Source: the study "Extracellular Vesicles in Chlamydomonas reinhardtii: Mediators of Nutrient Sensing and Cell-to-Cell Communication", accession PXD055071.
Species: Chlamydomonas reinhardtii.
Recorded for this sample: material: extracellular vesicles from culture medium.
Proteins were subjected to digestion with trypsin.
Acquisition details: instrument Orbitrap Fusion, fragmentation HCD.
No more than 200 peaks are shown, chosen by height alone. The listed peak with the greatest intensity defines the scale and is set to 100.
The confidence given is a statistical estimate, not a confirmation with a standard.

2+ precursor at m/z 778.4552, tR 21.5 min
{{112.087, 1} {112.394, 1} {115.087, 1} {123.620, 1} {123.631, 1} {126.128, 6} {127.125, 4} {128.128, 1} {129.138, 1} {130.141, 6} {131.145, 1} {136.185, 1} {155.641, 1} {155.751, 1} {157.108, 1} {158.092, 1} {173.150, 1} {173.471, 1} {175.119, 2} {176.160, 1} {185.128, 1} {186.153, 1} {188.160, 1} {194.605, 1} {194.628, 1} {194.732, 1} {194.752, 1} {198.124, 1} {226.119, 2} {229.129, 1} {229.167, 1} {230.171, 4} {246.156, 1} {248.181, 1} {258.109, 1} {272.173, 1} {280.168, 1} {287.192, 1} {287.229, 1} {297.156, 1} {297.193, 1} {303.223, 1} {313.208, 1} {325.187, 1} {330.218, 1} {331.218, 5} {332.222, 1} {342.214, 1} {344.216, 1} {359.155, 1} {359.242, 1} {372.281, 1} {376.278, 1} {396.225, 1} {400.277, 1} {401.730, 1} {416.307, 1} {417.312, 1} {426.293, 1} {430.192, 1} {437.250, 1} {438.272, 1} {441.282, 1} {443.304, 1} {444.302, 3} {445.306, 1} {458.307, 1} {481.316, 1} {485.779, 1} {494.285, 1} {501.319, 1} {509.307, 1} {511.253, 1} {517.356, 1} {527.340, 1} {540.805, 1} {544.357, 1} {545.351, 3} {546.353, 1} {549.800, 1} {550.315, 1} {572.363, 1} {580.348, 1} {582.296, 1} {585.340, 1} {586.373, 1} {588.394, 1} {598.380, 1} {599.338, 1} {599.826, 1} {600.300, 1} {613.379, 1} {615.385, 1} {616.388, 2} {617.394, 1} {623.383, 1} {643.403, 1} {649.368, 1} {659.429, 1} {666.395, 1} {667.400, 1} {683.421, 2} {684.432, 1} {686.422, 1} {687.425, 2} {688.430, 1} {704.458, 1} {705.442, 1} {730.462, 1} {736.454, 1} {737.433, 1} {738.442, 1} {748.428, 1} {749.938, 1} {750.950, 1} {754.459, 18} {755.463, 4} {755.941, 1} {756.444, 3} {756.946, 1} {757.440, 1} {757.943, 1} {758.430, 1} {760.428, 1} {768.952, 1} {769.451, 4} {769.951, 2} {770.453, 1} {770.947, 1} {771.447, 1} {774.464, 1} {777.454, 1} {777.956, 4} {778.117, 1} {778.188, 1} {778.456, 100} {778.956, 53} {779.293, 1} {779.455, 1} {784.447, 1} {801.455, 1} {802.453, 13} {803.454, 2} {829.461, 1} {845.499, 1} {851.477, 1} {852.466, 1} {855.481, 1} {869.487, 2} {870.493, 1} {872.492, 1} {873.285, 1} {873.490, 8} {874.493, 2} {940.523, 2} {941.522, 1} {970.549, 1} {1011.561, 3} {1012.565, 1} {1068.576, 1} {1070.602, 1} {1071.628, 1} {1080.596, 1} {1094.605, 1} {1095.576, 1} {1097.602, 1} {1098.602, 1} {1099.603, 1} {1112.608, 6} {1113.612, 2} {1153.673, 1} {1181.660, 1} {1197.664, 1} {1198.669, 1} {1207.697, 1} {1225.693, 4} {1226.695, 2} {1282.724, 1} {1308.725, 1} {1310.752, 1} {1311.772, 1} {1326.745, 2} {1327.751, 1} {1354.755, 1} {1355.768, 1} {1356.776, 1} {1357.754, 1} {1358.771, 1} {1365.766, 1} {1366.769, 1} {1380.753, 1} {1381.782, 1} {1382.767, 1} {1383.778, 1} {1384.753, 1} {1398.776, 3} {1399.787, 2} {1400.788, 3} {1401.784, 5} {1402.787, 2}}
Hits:
1. (+229.16)-TITAADAPQVLAR	very high
Chemical formula: C65[13C]4H119N18[15N]O21
Theoretical neutral mass: 1554.8932 Da
Error: +1.7 ppm
Bond coverage: 12 of 12
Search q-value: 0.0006
Stretches of unproven order: none
Peak identities:
112.087: Imm-R-NH3
126.128: tag reporter
127.125: tag reporter
128.128: tag reporter
129.138: tag reporter
130.141: tag reporter
131.145: tag reporter
157.108: y1-H2O
158.092: y1-NH3
175.119: y1
185.128: internal LA
198.124: internal PQ-CO
226.119: internal PQ
229.129: y2-NH3
230.171: tag ion
246.156: y2
258.109: internal AAD
297.156: internal APQ
303.223: a1
325.187: internal PQV
331.218: b1
332.222: b1 M+1
342.214: y6++
359.155: internal TAAD
359.242: y3
396.225: internal APQV
416.307: a2
417.312: a2 M+1
426.293: b2-H2O
438.272: internal PQVL
441.282: y4-NH3
444.302: b2
445.306: b2 M+1
458.307: y4
509.307: internal PQVLA
517.356: a3
527.340: b3-H2O
545.351: b3
546.353: b3 M+1
586.373: y5
588.394: a4
598.380: b4-H2O
616.388: b4
617.394: b4 M+1
659.429: a5
666.395: y6-NH3
667.400: y6-NH3 M+1
683.421: y6
687.425: b5
688.430: b5 M+1
737.433: y7-NH3
738.442: y7-NH3 M+1
754.459: y7
755.463: y7 M+1
769.451: prec-H2O++
769.951: prec-H2O++ M+1
770.453: prec-H2O++ M+2
778.456: prec++
778.956: prec++ M+1
779.455: prec++ M+2
784.447: b6-H2O
802.453: b6
803.454: b6 M+1
845.499: a7
851.477: y8-H2O
852.466: y8-NH3
855.481: b7-H2O
869.487: y8
870.493: y8 M+1
873.490: b7
874.493: b7 M+1
940.523: y9
941.522: y9 M+1
970.549: b8
1011.561: y10
1012.565: y10 M+1
1070.602: a9
1080.596: b9-H2O
1094.605: y11-H2O
1095.576: y11-NH3
1098.602: b9
1099.603: b9 M+1
1112.608: y11
1113.612: y11 M+1
1197.664: b10
1198.669: b10 M+1
1225.693: y12
1226.695: y12 M+1
1310.752: b11
1381.782: b12